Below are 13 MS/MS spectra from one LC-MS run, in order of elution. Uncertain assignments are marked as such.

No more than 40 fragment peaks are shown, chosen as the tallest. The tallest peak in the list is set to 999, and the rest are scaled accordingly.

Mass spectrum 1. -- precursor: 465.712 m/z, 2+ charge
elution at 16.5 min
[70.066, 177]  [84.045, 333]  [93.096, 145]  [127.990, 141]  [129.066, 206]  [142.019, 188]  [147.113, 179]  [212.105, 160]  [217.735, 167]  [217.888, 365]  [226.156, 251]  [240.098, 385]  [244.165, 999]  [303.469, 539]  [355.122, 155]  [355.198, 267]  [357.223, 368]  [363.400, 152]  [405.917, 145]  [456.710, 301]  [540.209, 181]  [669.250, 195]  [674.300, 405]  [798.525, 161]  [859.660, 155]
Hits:
1. QQDGEEPK | 90%
Fragment matches: 70.066 (P immonium); 84.045 (E-H2O immonium); 147.113 (y1); 226.156 (y2-H2O); 240.098 (b2-NH3); 244.165 (y2); 355.122 (b3-NH3); 355.198 (y3-H2O); 456.710 (parent-H2O++); 540.209 (b5-H2O); 669.250 (b6-H2O); 674.300 (y6)

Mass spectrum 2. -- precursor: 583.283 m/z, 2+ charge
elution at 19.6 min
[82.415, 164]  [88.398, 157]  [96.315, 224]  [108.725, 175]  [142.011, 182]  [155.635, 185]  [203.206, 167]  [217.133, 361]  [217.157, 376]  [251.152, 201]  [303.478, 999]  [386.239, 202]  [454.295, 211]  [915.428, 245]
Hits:
1. HLHEASATDGK | 60%
Fragment matches: 251.152 (b2); 915.428 (y9)

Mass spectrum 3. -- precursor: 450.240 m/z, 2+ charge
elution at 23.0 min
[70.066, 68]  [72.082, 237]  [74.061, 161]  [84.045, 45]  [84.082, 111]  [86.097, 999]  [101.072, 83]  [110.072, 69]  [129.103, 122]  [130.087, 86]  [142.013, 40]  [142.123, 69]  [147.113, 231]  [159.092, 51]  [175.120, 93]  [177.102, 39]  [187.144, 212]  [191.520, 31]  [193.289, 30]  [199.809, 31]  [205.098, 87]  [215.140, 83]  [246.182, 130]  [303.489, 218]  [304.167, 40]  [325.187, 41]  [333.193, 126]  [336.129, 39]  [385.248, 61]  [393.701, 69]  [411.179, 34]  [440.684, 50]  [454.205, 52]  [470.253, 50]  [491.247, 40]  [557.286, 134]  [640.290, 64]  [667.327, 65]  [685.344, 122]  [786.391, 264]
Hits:
1. ITQSHWK | 99%
Fragment matches: 74.061 (T immonium); 84.045 (Q-NH3 immonium); 84.082 (K-NH3 immonium); 86.097 (L/I immonium); 101.072 (Q immonium); 110.072 (H immonium); 129.103 (y1-H2O); 130.087 (y1-NH3); 147.113 (y1); 159.092 (W immonium); 187.144 (a2); 215.140 (b2); 325.187 (b3-H2O); 333.193 (y2); 393.701 (y6++); 411.179 (SHW internal); 454.205 (TQSH internal); 470.253 (y3); 557.286 (y4); 667.327 (y5-H2O); 685.344 (y5); 786.391 (y6)

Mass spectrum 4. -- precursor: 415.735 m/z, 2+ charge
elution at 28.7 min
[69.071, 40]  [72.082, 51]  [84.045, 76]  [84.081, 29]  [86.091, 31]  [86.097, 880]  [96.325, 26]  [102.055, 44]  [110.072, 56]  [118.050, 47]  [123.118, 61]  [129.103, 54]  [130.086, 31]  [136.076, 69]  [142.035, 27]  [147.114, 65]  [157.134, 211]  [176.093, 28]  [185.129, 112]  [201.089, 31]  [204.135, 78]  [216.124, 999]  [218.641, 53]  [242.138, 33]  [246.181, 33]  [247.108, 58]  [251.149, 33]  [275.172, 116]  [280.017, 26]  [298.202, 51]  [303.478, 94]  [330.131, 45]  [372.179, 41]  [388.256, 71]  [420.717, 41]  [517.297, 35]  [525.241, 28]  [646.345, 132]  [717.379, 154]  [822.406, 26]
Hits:
1. IAEELAGK | 99%
Fragment matches: 84.045 (E-H2O immonium); 84.081 (K-NH3 immonium); 86.097 (L/I immonium); 102.055 (E immonium); 129.103 (y1-H2O); 130.086 (y1-NH3); 147.114 (y1); 157.134 (a2); 185.129 (b2); 201.089 (AE internal); 204.135 (y2); 275.172 (y3); 330.131 (AEE internal); 372.179 (EEL internal); 388.256 (y4); 517.297 (y5); 646.345 (y6); 717.379 (y7)

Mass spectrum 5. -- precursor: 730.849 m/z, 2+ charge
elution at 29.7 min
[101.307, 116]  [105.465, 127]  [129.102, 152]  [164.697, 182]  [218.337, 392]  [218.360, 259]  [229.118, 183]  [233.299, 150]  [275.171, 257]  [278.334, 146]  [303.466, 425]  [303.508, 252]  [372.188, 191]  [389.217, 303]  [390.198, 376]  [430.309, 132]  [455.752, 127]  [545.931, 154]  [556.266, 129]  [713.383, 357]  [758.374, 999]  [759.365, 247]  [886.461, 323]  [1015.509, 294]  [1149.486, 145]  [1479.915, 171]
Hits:
1. [+42.0106]-SSTQEKPEELDR | 90%
Fragment matches: 758.374 (y6); 886.461 (y7); 1015.509 (y8)

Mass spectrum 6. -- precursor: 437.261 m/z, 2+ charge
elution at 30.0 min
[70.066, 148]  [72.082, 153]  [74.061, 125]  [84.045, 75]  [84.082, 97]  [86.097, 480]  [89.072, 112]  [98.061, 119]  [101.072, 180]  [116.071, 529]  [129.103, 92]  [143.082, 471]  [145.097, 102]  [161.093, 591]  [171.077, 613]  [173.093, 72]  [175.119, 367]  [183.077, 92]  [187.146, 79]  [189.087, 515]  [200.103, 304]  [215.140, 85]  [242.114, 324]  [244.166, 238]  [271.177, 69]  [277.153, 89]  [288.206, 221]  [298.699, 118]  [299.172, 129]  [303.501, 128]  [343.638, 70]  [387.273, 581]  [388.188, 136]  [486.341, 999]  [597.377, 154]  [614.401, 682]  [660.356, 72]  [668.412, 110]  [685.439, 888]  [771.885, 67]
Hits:
1. STAQVVLR | 99%
Fragment matches: 72.082 (V immonium); 74.061 (T immonium); 84.045 (Q-NH3 immonium); 86.097 (L/I immonium); 101.072 (Q immonium); 145.097 (TA-CO internal); 161.093 (a2); 171.077 (b2-H2O); 173.093 (TA internal); 175.119 (y1); 189.087 (b2); 200.103 (AQ internal); 242.114 (b3-H2O); 271.177 (y2-NH3); 288.206 (y2); 299.172 (AQV internal); 387.273 (y3); 388.188 (b4); 486.341 (y4); 597.377 (y5-NH3); 614.401 (y5); 668.412 (y6-NH3); 685.439 (y6)

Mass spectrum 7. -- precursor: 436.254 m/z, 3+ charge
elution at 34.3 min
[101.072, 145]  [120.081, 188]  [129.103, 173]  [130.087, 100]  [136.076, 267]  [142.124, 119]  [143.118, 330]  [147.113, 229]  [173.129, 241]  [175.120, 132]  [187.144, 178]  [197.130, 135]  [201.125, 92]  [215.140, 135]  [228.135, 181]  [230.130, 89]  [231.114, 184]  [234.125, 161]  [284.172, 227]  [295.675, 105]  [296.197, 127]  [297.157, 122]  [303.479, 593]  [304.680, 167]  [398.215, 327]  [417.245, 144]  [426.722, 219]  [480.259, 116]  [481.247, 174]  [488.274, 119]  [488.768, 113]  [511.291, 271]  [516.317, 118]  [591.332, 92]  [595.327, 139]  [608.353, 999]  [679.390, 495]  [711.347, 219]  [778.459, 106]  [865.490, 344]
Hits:
1. LTVQSVAPINHK | 99%
Fragment matches: 101.072 (Q immonium); 129.103 (y1-H2O); 130.087 (y1-NH3); 147.113 (y1); 173.129 (TV-CO internal); 187.144 (a2); 197.130 (b2-H2O); 201.125 (TV internal); 215.140 (b2); 228.135 (VQ internal); 284.172 (y2); 296.197 (b3-H2O); 304.680 (y5++); 398.215 (y3); 488.274 (y9-H2O++); 488.768 (y9-NH3++); 591.332 (y5-NH3); 608.353 (y5); 679.390 (y6); 778.459 (y7); 865.490 (y8)

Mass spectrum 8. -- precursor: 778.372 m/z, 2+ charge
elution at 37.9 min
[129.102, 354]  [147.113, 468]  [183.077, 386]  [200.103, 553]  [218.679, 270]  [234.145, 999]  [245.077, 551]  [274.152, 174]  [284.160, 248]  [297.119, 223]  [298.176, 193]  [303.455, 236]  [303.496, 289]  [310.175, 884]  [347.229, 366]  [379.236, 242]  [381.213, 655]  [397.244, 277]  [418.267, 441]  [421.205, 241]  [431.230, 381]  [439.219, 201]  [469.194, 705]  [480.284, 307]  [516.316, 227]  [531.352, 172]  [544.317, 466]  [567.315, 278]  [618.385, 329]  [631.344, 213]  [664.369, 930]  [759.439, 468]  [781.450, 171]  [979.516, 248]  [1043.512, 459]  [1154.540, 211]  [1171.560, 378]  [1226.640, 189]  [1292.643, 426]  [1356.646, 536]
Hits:
1. AQGQQDM[+15.9949]YSLAISK | 99%
Fragment matches: 129.102 (y1-H2O); 147.113 (y1); 183.077 (b2-NH3); 200.103 (b2); 234.145 (y2); 347.229 (y3); 418.267 (y4); 531.352 (y5); 618.385 (y6); 781.450 (y7); 979.516 (y9-CH4SO); 1043.512 (y9); 1154.540 (y10-NH3); 1171.560 (y10); 1292.643 (y12-CH4SO); 1356.646 (y12)

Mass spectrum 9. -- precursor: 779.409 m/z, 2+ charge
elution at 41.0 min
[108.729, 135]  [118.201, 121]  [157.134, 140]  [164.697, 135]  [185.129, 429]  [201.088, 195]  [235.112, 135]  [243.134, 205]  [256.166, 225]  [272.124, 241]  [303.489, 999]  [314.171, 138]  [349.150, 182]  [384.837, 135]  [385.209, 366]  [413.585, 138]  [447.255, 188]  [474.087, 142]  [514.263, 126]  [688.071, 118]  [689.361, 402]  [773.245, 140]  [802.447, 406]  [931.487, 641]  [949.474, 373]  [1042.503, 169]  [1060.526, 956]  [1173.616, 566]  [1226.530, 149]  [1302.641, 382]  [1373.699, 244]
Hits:
1. IAAELEEINQTQAK | 99%
Fragment matches: 157.134 (a2); 185.129 (b2); 201.088 (AE internal); 243.134 (EL internal); 256.166 (b3); 272.124 (AAE internal); 314.171 (AEL internal); 385.209 (b4); 447.255 (y4); 689.361 (y6); 802.447 (y7); 931.487 (y8); 1060.526 (y9); 1173.616 (y10); 1302.641 (y11); 1373.699 (y12)

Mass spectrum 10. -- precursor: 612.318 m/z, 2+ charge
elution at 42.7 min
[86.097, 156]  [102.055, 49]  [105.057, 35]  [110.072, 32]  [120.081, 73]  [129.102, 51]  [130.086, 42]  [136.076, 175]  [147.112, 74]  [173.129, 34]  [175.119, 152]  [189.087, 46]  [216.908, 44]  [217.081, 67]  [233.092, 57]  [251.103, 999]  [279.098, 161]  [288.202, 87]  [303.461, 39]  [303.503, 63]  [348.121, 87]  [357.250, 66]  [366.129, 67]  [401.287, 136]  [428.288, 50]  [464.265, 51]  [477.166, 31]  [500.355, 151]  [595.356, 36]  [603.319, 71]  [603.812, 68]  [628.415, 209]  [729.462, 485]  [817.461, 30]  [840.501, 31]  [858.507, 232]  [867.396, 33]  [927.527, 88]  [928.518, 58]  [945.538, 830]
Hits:
1. DYSETQVIIR | 99%
Fragment matches: 86.097 (L/I immonium); 102.055 (E immonium); 136.076 (Y immonium); 175.119 (y1); 189.087 (SE-CO internal); 217.081 (SE internal); 251.103 (a2); 279.098 (b2); 288.202 (y2); 348.121 (b3-H2O); 366.129 (b3); 401.287 (y3); 464.265 (y8-H2O++); 477.166 (b4-H2O); 500.355 (y4); 628.415 (y5); 729.462 (y6); 840.501 (y7-H2O); 858.507 (y7); 927.527 (y8-H2O); 928.518 (y8-NH3); 945.538 (y8)

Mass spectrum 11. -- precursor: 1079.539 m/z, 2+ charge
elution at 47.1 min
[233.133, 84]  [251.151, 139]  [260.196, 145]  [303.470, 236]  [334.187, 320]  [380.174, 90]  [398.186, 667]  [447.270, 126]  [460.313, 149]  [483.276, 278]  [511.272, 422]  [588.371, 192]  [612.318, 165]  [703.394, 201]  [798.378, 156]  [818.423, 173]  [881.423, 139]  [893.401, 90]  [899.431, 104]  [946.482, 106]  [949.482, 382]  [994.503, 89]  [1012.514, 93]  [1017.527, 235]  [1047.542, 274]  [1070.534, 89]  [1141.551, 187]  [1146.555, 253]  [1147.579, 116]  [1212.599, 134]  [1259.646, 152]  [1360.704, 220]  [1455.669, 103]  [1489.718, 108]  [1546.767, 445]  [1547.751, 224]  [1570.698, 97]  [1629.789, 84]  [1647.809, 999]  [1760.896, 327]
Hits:
1. M[+15.9949]IHITGETIEAQDDQSLLK | 99%
Fragment matches: 233.133 (a2); 251.151 (IH internal); 260.196 (y2); 334.187 (b3-CH4SO); 380.174 (b3-H2O); 398.186 (b3); 447.270 (b4-CH4SO); 460.313 (y4); 483.276 (a4); 511.272 (b4); 588.371 (y5); 612.318 (b5); 703.394 (y6); 798.378 (b7); 818.423 (y7); 881.423 (b8-H2O); 893.401 (b16++); 899.431 (b8); 946.482 (y8); 949.482 (y17++); 994.503 (b9-H2O); 1012.514 (b9); 1017.527 (y9); 1047.542 (parent-CH4SO++); 1070.534 (parent-H2O++); 1141.551 (b10); 1146.555 (y10); 1212.599 (b11); 1259.646 (y11); 1360.704 (y12); 1455.669 (b13); 1489.718 (y13); 1546.767 (y14); 1570.698 (b14); 1629.789 (y15-H2O); 1647.809 (y15); 1760.896 (y16)

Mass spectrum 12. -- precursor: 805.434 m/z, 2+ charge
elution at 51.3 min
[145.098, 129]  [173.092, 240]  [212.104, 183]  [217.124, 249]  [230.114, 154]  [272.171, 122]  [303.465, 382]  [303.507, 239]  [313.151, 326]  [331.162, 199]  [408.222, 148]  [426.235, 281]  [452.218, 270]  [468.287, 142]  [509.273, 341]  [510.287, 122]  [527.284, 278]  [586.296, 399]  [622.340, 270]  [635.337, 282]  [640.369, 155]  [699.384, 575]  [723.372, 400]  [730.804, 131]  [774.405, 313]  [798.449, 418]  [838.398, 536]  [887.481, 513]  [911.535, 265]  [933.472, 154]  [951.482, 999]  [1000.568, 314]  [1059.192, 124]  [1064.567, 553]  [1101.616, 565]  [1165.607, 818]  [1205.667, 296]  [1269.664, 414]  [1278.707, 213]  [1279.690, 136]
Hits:
1. LINPNM[+15.9949]LVLGQEPR | 90%
Fragment matches: 272.171 (y2); 586.296 (y5); 635.337 (y11++); 699.384 (y6); 798.449 (y7); 911.535 (y8); 1205.667 (y11-CH4SO); 1269.664 (y11)
Further peaks fit a co-eluting peptide: TAGTLTIIDTGIGM[+15.9949]TK (2+, m/z 804.93): 173.092 (b2); 230.114 (b3); 331.162 (b4); 452.218 (y4); 723.372 (y7); 838.398 (y8); 951.482 (y9); 1064.567 (y10); 1278.707 (y12)

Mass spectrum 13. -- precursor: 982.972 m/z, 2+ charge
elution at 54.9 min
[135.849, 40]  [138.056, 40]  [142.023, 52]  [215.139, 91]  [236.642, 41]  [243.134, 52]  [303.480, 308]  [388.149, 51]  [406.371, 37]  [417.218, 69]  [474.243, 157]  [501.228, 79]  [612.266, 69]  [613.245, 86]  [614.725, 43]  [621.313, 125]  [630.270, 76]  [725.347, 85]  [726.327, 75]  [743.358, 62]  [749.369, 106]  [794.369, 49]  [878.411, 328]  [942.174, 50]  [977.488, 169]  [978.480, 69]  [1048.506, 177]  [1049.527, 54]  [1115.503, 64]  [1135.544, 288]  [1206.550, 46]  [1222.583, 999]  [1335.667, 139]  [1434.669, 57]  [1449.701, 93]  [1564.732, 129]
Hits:
1. EISADNISSAVEQFGNQR | 99%
Fragment matches: 215.139 (a2); 243.134 (b2); 417.218 (y3); 474.243 (y4); 612.266 (b6-H2O); 613.245 (b6-NH3); 621.313 (y5); 630.270 (b6); 725.347 (y13++); 726.327 (b7-NH3); 743.358 (b7); 749.369 (y6); 878.411 (y7); 977.488 (y8); 1048.506 (y9); 1135.544 (y10); 1222.583 (y11); 1335.667 (y12); 1449.701 (y13); 1564.732 (y14)

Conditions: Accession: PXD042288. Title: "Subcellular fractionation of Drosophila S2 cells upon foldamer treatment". Sample source (organism): Drosophila melanogaster. Experimental condition: material: cultured cells; medium: Schneider's Drosophila medium; time: 48 h. The proteins were cleaved with trypsin. The spectra come from Q Exactive HF, and fragmentation was by HCD.